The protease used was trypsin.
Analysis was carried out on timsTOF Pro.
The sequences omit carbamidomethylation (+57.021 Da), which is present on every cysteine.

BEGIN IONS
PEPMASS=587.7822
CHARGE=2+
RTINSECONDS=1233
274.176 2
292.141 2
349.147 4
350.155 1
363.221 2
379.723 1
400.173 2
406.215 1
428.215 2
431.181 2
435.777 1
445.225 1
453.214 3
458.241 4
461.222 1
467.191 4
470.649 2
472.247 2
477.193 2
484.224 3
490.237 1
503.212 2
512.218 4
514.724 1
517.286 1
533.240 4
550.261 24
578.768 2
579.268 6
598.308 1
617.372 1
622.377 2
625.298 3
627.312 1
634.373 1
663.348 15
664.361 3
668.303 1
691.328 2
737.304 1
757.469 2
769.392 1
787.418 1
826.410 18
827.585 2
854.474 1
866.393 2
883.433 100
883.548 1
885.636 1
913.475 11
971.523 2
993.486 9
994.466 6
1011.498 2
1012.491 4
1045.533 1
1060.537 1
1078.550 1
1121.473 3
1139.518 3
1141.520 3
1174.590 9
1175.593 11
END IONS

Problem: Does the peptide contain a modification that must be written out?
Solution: The answer is no.

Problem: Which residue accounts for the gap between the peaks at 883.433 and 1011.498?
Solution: A residue mass of 128.059, that of glutamine (Q), matches the observed gap of 128.065.

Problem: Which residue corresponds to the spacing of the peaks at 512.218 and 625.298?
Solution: Spacing 113.080 -> leucine or isoleucine (L/I), residue mass 113.084.

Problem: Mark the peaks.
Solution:
| m/z | ion |
|---|---|
| 453.21 | y3 |
| 550.26 | y4 |
| 663.35 | y5 |
| 826.41 | y6 |
| 883.43 | y7 |
| 1011.50 | y8 |
| 349.15 | b3 |
| 512.22 | b4 |
| 625.30 | b5 |
| 533.24 | y4-NH3 |
| 866.39 | y7-NH3 |
| 993.49 | y8-H2O |
| 994.47 | y8-NH3 |
| 484.22 | a4 |
| 578.77 | precursor-H2O(2+) |
| 579.27 | precursor-NH3(2+) |

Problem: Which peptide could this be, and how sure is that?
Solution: YQGYLPYDR
Confidence: very high, 99%

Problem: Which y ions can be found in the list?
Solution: y3, y4, y5, y6, y7 and y8.

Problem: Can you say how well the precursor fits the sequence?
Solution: The deviation from the calculated m/z of 587.7800 is +3.7 ppm.